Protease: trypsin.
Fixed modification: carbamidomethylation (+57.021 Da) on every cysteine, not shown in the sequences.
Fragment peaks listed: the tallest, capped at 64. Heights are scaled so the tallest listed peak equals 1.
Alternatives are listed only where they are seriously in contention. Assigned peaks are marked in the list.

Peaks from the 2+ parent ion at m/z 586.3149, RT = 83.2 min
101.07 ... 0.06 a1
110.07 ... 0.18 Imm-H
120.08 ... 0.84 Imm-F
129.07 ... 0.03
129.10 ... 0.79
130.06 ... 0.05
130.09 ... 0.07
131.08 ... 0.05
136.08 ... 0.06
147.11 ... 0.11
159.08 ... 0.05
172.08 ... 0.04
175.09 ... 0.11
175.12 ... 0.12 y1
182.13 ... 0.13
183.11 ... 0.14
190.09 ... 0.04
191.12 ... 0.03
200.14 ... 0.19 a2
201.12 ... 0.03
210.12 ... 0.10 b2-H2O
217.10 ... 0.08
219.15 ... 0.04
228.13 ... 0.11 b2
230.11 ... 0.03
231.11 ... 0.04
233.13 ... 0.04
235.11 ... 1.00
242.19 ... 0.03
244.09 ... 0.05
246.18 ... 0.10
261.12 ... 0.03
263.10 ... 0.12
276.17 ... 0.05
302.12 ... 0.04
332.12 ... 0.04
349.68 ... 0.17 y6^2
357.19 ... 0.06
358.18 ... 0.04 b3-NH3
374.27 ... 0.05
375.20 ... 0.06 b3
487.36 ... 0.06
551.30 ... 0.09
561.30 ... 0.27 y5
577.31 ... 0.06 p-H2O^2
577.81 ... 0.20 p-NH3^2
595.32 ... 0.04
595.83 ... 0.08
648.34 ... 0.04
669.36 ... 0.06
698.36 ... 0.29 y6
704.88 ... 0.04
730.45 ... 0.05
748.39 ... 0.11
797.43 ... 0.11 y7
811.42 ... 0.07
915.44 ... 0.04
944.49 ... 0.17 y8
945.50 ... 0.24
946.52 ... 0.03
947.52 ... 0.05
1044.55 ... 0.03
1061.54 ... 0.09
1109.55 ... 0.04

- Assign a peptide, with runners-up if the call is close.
  QVFVHGESLR
Confidence: 99%
Runners-up: none found

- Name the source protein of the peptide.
  Long-chain-fatty-acid--CoA ligase 5 (Acsl5, Q8JZR0), residues 570 to 579.

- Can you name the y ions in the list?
  y1, y5, y6, y7 and y8.

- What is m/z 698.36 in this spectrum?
  The signal at m/z 698.36 corresponds to y6, namely the last 6 residues (HGESLR), charge 1+.